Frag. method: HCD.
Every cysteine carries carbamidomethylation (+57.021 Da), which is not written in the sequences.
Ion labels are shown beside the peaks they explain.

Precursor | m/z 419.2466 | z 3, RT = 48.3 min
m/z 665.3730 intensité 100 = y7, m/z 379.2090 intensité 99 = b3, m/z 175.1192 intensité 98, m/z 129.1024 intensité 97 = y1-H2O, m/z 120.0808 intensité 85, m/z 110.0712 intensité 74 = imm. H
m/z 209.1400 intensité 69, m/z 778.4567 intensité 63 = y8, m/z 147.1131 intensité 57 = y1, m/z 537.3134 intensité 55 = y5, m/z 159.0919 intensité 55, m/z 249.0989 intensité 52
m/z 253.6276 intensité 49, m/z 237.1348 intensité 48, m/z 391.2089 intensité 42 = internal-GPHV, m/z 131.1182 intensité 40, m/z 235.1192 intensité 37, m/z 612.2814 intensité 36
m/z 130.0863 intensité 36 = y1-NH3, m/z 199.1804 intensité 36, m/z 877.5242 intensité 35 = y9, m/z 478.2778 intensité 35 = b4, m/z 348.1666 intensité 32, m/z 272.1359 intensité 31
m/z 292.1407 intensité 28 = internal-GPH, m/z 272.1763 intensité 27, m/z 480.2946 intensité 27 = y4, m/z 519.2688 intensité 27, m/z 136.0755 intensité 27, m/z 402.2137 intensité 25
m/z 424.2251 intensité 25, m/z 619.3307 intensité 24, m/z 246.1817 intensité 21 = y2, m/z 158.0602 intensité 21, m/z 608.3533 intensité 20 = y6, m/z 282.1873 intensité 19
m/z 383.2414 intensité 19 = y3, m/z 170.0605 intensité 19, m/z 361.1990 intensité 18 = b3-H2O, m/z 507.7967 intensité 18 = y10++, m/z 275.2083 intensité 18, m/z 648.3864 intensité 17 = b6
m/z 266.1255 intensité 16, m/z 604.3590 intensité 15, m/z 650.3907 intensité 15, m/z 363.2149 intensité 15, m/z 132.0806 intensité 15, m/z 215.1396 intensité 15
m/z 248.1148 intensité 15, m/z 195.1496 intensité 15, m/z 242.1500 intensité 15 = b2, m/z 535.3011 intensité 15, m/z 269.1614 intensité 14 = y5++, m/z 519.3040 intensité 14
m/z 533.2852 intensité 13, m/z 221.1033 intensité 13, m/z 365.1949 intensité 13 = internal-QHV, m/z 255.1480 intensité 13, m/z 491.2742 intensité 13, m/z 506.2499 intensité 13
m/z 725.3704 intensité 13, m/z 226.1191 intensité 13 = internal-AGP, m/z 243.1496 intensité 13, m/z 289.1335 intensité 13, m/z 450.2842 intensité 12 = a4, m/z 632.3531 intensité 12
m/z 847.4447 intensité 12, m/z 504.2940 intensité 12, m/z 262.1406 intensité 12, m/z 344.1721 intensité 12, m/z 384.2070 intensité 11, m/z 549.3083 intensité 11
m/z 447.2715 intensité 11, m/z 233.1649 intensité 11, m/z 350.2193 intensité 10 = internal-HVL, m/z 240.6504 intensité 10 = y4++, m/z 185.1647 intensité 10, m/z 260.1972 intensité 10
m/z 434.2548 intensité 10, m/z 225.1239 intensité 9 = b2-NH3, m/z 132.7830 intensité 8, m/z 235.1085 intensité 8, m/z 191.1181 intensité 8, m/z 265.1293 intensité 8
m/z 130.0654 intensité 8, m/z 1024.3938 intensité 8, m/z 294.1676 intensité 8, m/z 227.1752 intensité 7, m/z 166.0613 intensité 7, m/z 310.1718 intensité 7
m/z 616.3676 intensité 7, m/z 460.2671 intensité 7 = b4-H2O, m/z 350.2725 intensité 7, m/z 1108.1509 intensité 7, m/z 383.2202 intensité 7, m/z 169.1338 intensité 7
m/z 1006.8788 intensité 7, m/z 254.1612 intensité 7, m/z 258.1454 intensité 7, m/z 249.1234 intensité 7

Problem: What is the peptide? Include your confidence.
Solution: LQHVLGAGPHVK - 0.99

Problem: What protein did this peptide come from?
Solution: Cytochrome b-c1 complex subunit 2, mitochondrial (UQCRC2, P22695), residues 289 to 300.

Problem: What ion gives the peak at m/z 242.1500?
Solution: m/z 242.1500 represents b2, namely the first 2 residues (LQ), charge 1+.

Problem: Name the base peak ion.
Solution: m/z 665.3730 represents y7, namely the last 7 residues (GAGPHVK), charge 1+.